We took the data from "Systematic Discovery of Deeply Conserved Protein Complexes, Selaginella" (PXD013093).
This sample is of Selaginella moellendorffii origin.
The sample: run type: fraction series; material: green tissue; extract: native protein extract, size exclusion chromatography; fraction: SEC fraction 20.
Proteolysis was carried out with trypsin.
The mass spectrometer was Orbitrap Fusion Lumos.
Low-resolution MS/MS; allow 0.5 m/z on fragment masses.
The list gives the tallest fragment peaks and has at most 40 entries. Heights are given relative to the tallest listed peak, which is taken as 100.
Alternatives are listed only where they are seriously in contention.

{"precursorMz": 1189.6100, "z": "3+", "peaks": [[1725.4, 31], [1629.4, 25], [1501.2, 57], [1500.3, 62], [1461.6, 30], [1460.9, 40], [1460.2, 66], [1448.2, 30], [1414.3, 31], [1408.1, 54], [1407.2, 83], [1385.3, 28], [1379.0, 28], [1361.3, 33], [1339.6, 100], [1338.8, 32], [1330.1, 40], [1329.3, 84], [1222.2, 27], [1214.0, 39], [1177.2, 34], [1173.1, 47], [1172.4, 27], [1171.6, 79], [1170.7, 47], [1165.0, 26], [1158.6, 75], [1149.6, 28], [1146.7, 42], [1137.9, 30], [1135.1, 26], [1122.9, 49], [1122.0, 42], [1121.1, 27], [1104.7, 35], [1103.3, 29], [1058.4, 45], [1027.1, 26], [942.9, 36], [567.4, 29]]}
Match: LNPNEWGVNVQSLSGSPAN(deam)FQVYTALLKPHER
Certainty: 0.45
Other contenders: LNPNEWGVNVQSLSGSPANFQ(deam)VYTALLKPHER (0.25); LNPNEWGVN(deam)VQSLSGSPANFQVYTALLKPHER (0.10)
Measured neutral mass: 3565.808 Da
Fragment ions for the leading candidate: 942.9 (y16++) | 1058.4 (y19++) | 1158.6 (y21++) | 1329.3 (y24++) | 1379.0 (y25++) | 1407.2 (y26++) | 1500.3 (y27++) | 1121.1 (b21++) | 1170.7 (b22++) | 1149.6 (y21-H2O++)